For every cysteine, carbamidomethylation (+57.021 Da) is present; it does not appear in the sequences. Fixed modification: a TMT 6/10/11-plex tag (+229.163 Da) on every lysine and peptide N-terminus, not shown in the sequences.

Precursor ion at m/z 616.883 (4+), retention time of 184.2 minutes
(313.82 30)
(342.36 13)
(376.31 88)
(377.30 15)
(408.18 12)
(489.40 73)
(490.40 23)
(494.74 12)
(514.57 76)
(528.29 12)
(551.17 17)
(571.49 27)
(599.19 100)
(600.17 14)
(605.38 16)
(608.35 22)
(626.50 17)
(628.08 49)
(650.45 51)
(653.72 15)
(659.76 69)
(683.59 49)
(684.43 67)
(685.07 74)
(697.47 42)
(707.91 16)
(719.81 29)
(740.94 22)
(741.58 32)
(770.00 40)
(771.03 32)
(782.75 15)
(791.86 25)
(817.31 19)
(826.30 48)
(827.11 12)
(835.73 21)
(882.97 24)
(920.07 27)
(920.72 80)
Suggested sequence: DLKPDNLLITSLGHIK
ID confidence: firm
Calculated monoisotopic mass: 2463.5033 Da | Share of listed intensity explained: 55% | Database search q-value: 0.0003 | Species: Homo sapiens | Neutral mass: 2463.503 Da | Stretches of unproven order: D1-D5, S11-L12
Matched peaks:
- 376.31: y1
- 489.40: y2
- 626.50: y3
- 313.82: y3²⁺
- 683.59: y4
- 342.36: y4²⁺
- 719.81: y11²⁺
- 514.57: b5²⁺
- 571.49: b6²⁺
- 628.08: b7²⁺
- 684.43: b8²⁺
- 740.94: b9²⁺
- 791.86: b10²⁺
- 920.07: b13²⁺
- 659.76: b14³⁺
- 697.47: b15³⁺
- 608.35: y3-H2O
- 782.75: b10-H2O²⁺
- 377.30: y1 13C
- 490.40: y2 13C

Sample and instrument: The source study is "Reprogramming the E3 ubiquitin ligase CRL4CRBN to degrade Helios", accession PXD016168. Sample source (organism): Homo sapiens. Sample details: run type: fraction series; strain: Jurkat; material: cells; health: T-cell acute lymphoblastic leukemia cell line; time: 4 hours; tmt channels: vehicle (DMSO) x3, ALV1 1 µM, ALV2 1 µM; fraction: 13. Enzyme used for proteolysis: trypsin. Instrument used: Orbitrap Fusion Lumos. Fragmentation used: CID. The fragment scans are low resolution (about ±0.5 m/z).